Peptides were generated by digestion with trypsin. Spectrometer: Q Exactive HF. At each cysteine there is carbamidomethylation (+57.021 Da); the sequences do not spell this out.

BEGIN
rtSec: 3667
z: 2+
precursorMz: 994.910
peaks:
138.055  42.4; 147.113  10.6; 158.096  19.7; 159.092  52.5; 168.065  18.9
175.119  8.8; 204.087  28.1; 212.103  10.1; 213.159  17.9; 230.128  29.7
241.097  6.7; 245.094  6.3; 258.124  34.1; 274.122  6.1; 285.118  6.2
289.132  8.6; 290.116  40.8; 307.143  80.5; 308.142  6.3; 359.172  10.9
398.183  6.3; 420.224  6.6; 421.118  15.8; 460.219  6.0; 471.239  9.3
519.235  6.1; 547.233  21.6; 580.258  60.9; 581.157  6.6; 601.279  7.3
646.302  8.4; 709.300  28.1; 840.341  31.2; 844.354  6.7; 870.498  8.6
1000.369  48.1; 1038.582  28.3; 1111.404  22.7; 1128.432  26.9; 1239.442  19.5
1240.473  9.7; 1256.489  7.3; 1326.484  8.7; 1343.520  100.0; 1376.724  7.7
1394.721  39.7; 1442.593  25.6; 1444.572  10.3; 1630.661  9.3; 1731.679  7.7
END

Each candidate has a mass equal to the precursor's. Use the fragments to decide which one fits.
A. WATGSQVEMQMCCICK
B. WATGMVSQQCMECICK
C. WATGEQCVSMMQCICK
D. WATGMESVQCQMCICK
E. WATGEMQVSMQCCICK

Answer: B
The counts of b and y ions that match are 8 for A, 16 for B, 9 for C, 10 for D and 9 for E.

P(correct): 99%
Fragment annotation:
mz,ion
147.11,y1
307.14,y2
420.22,y3
580.26,y4
709.30,y5
840.34,y6
1000.37,y7
1128.43,y8
1256.49,y9
1343.52,y10
1442.59,y11
1630.66,y13
258.12,b2
359.17,b3
547.23,b5
646.30,b6
289.13,y2-18
290.12,y2-17
1111.40,y8-17
1326.48,y10-17
398.18,b4-18
230.13,a2
519.24,a5
274.12,internal CI
421.12,internal CME
159.09,immonium W